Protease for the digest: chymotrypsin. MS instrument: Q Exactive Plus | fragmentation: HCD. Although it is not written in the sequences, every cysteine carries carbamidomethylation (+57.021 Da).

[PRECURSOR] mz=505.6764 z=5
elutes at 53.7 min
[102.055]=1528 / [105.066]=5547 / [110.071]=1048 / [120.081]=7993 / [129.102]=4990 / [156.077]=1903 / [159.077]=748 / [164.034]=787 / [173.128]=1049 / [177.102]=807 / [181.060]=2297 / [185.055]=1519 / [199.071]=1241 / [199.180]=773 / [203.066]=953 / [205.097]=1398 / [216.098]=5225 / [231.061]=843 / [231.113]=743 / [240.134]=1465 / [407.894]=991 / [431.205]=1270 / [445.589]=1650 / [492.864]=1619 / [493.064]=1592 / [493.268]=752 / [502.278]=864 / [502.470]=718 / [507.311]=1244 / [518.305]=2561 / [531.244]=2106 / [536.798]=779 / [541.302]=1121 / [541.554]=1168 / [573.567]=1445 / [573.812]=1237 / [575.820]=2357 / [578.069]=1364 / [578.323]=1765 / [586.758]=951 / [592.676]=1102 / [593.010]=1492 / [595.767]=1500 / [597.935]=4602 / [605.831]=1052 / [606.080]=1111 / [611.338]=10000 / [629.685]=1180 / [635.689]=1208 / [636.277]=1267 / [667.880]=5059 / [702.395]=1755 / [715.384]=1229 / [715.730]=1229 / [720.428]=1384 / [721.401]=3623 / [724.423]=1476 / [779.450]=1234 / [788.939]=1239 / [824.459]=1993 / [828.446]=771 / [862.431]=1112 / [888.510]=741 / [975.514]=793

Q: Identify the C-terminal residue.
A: F, that is, phenylalanine.

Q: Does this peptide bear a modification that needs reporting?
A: No, there is none to report.

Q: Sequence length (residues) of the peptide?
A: Residues: 23.

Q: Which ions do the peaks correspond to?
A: 779.450 -> y7, 518.305 -> y9 2+, 575.820 -> y10 2+, 611.338 -> y11 2+, 407.894 -> y11 3+, 667.880 -> y12 2+, 445.589 -> y12 3+, 724.423 -> y13 2+, 788.939 -> y14 2+, 824.459 -> y15 2+, 888.510 -> y16 2+, 592.676 -> y16 3+, 635.689 -> y17 3+, 702.395 -> y19 3+, 721.401 -> y20 3+, 216.098 -> b2, 205.097 -> y2-H2O, 199.071 -> b2-NH3, 159.077 -> internal GT, 102.055 -> immonium E, 120.081 -> immonium F, 593.010 -> y16 3+ 13C

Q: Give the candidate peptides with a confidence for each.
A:
1) SQFGTVEKAEIIADKQSGKKRGF [very strong, 99%]

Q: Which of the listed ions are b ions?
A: b2.

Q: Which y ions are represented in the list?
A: y7, y9, y10, y11, y12, y13, y14, y15, y16, y17, y19 and y20.

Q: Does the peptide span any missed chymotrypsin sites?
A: missed=1; after F3.